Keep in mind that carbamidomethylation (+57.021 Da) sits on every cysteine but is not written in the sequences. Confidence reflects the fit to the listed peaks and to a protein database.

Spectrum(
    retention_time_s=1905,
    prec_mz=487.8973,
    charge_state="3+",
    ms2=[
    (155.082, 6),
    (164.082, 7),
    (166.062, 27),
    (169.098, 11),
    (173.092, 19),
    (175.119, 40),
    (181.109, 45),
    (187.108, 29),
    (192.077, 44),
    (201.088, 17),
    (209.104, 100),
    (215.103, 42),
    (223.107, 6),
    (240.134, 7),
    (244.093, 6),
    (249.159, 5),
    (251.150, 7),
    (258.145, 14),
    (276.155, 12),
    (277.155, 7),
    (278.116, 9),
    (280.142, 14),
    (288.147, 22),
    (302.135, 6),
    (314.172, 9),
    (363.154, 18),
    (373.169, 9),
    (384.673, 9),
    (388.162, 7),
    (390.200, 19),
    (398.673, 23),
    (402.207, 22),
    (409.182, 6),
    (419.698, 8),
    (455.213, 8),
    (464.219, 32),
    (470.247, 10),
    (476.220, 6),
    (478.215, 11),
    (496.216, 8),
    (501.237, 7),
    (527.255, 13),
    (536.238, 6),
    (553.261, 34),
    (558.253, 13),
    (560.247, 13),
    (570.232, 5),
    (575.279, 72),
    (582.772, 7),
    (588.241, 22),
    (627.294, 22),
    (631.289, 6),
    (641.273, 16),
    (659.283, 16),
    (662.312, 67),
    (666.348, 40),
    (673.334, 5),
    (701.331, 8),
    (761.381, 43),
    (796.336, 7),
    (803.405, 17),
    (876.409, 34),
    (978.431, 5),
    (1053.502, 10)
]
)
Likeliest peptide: AHAESYHLYNEK (confidence 99%)
Molecular formula: C65H92N18O21 | Error: +1.1 ppm | Explained intensity: 43% | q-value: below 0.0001 | Source protein: beta-glucosidase (692627, Q86D78) | Position in protein: 220-231 | Organism: Bombyx mori | Stretches of unproven order: E11-K12
Annotation: y_2 276.155, y_3 390.200, y_4 553.261, y_5 666.348, y_6 803.405, y_6 2+ 402.207, y_8 1053.502, y_8 2+ 527.255, y_10 2+ 627.294, y_11 3+ 464.219, b_2 209.104, b_3 280.142, b_4 409.182, b_5 496.216, b_6 659.283, b_7 796.336, b_7 2+ 398.673, b_8 2+ 455.213, y_2-H2O 258.145, y_3-NH3 373.169, y_4-NH3 536.238, y_9-H2O 2+ 582.772, b_6-H2O 641.273, a_2 181.109, a_6 631.289, internal SYH 388.162

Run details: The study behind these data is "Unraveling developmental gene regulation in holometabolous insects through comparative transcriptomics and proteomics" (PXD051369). Source organism: Bombyx mori. Sample details: material: whole animal; time: pupa, day 3 post-pupation; stage: pupa. The protease here was trypsin. Mass spectrometer: Orbitrap Exploris 480. Fragmentation method: HCD.